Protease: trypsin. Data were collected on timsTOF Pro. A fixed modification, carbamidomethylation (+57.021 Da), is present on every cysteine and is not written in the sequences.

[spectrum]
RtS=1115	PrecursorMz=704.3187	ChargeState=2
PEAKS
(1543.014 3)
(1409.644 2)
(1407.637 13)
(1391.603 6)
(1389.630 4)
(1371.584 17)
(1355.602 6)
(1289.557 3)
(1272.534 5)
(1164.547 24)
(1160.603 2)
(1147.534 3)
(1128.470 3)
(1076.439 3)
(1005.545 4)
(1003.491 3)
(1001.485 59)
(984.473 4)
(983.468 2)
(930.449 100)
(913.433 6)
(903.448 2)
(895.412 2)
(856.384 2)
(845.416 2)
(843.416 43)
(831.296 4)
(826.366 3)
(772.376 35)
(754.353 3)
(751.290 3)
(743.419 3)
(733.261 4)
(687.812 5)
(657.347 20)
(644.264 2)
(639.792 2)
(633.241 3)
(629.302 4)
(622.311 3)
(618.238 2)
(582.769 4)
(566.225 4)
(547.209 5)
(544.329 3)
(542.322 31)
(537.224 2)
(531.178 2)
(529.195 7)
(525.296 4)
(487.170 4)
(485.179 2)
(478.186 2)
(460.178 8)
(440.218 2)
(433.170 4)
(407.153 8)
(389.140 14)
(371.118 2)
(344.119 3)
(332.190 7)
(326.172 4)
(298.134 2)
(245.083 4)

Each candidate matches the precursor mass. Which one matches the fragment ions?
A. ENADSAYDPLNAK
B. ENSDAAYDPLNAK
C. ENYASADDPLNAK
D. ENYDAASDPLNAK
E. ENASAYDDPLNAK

ENYASADDPLNAK (C). The b and y ions that match come to 8 for A, 8 for B, 14 for C, 10 for D and 9 for E.

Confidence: 0.99
Labelled peaks:
y3	332.190
b3-H2O	389.140
b3	407.153
b4-H2O	460.178
b4	478.186
y5-NH3	525.296
y5	542.322
b5-H2O	547.209
y11^2	582.769
b6-H2O	618.238
y12^2	639.792
y6	657.347
b7-H2O	733.261
b7	751.290
y7-H2O	754.353
y7	772.376
y8	843.416
y9-NH3	913.433
y9	930.449
y10-H2O	983.468
y10-NH3	984.473
y10	1001.485
b10	1076.439
y11-NH3	1147.534
y11	1164.547